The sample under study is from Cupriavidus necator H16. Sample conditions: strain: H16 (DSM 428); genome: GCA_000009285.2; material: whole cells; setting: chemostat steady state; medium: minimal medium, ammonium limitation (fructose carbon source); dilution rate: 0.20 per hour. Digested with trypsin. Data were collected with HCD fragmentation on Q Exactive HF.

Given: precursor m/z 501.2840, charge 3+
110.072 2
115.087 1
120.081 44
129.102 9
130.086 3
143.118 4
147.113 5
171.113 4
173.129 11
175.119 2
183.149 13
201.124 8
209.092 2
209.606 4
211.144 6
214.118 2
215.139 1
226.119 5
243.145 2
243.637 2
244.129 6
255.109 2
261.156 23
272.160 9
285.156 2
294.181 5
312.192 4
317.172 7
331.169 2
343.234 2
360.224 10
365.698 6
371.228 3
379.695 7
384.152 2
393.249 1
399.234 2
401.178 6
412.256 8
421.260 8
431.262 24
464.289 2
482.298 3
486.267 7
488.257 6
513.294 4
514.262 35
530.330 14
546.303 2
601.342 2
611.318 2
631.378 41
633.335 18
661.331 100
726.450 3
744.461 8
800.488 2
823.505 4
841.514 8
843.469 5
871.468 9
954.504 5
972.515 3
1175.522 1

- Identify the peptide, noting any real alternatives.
  1. DRELFPLTVAVNK, near certain

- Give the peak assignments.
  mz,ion
120.081,immonium F
129.102,y1-H2O+
130.086,y1-NH3+
143.118,int. VA-CO
147.113,y1+
171.113,int. VA
173.129,int. TV-CO
183.149,int. PL-CO
201.124,int. TV
211.144,int. PL
214.118,int. VN
215.139,int. LT
243.145,y2-H2O+
244.129,y2-NH3+
255.109,b2-NH3+
261.156,y2+
272.160,int. TVA
285.156,int. AVN
294.181,int. PLT-H2O
312.192,int. PLT
331.169,b5++
360.224,y3+
371.228,int. TVAV
379.695,b6++
384.152,b3-NH3+
399.234,int. REL
401.178,b3+
412.256,y8-H2O++
421.260,y8++
431.262,y4+
482.298,int. PLTVA
486.267,a4+
514.262,b4+
530.330,y5+
546.303,int. RELF
631.378,y6+
633.335,a5+
661.331,b5+
726.450,y7-H2O+
744.461,y7+
823.505,y8-H2O+
841.514,y8+
843.469,a7+
871.468,b7+
954.504,b8-H2O+
972.515,b8+

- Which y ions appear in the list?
  y1, y2, y3, y4, y5, y6, y7 and y8.

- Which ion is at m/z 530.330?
  The ion y5+ gives the peak at m/z 530.330; it corresponds to the last 5 residues (VAVNK), charge 1+.

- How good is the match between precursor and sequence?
  Error +0.1 ppm vs. calculated m/z 501.2840.

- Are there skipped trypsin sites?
  n = 1; after R2.